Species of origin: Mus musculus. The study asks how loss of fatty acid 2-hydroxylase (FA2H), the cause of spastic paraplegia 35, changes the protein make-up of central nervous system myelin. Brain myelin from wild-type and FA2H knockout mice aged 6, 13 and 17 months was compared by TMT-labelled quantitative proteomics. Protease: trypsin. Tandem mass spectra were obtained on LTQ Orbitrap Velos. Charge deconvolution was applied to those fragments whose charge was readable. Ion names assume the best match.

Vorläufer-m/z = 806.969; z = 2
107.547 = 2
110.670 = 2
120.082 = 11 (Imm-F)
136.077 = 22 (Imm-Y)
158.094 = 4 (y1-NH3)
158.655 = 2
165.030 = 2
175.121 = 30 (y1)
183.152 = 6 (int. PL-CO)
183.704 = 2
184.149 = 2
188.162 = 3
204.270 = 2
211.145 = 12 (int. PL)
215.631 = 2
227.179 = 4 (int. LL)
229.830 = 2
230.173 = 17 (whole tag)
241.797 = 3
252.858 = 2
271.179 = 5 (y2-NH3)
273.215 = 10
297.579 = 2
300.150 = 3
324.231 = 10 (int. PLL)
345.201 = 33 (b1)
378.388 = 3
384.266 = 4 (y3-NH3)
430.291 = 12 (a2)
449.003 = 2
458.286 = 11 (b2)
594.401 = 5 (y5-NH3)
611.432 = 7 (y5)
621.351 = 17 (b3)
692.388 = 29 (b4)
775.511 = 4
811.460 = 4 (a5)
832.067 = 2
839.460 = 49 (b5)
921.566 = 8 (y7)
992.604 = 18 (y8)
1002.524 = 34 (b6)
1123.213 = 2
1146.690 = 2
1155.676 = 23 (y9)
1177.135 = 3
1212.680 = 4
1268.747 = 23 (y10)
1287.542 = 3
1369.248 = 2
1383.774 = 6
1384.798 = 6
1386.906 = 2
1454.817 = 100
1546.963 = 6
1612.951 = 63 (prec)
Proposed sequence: (tmt)-DLYAFYPLLIR
Probability: 0.99
Modified residues: a TMT 6/10/11-plex tag on the N-terminus
Elemental formula: C77[13C]4H122N15[15N]O18
Calculated monoisotopic mass: 1611.9228 Da
Intensity explained: 71%
Source protein: Ryanodine receptor 2 (Ryr2, E9Q401)
Precursor neutral mass: 1611.923 Da